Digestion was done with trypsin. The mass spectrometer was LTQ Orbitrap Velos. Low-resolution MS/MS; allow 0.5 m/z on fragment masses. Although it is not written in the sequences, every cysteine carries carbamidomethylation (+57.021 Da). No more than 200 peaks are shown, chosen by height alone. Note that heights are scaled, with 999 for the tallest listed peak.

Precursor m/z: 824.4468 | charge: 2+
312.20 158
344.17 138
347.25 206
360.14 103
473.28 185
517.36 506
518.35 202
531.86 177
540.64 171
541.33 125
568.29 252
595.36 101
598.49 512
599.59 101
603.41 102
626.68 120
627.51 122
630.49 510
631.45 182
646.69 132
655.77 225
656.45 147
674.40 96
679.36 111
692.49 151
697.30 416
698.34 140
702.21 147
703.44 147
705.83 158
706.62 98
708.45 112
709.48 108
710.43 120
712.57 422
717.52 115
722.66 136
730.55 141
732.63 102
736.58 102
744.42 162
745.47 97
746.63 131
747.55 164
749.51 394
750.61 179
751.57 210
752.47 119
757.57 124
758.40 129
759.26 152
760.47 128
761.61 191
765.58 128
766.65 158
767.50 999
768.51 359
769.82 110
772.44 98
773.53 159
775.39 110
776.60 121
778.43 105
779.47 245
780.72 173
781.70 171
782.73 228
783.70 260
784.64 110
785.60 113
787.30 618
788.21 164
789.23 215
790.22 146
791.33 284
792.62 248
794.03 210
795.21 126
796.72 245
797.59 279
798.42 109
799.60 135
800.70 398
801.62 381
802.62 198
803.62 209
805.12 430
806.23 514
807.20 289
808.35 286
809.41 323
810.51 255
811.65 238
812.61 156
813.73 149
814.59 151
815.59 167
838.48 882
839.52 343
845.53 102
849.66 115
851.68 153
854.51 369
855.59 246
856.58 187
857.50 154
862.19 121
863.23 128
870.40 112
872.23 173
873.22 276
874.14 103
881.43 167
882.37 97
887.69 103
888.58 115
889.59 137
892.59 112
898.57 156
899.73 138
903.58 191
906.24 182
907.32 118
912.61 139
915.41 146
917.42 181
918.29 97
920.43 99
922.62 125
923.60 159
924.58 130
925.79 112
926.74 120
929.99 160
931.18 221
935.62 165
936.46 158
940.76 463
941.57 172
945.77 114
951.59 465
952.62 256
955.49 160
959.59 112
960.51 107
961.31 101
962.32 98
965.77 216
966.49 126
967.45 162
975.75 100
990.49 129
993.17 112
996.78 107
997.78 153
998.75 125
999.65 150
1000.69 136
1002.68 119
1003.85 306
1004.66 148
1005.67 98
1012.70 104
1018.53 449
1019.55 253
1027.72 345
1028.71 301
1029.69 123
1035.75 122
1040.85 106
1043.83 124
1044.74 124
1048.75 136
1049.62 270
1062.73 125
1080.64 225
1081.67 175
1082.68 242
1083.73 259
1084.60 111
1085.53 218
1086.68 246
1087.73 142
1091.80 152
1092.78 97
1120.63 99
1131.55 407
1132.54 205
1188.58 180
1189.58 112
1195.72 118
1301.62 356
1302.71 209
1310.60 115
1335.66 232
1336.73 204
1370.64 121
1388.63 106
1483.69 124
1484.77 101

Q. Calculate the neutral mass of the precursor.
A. 1646.879 Da, calculated as (m/z − 1.00728) × 2.

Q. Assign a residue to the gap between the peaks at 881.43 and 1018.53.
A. Gap 137.10: histidine (H), residue mass 137.06.

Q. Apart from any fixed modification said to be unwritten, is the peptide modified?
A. Yes, the peptide bears cyclisation to pyroglutamate on the N-terminus.

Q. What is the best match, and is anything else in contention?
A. (-17.03)-QILDDELAHLGISLK [0.99]

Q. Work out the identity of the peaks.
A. y7 767.50, y8 838.48, y11²⁺ 598.49, y6 630.49, y5 517.36, y9 951.59, b9 1018.53, y13²⁺ 712.57, b6 697.30, b10 1131.55, y7 13C 768.51, b12 1301.62, y8 13C 839.52, y9 13C 952.62, b9 13C 1019.55, b5 568.29, y10 1080.64, b12 13C 1302.71, y3 347.25, b10 13C 1132.54, y5 13C 518.35, y6 13C 631.45, b11 1188.58, y10 13C 1081.67, prec-H2O²⁺ 815.59, b8 881.43, b6 13C 698.34, y11 1195.72, y12 1310.60, b11 13C 1189.58, b13 1388.63, b8 13C 882.37

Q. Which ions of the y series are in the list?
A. y3, y5, y6, y7, y8, y9, y10, y11, y12 and y13.

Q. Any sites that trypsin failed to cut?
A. No, none.

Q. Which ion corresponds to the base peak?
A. The m/z 767.50 peak is y7, meaning the last 7 residues (HLGISLK), charge 1+.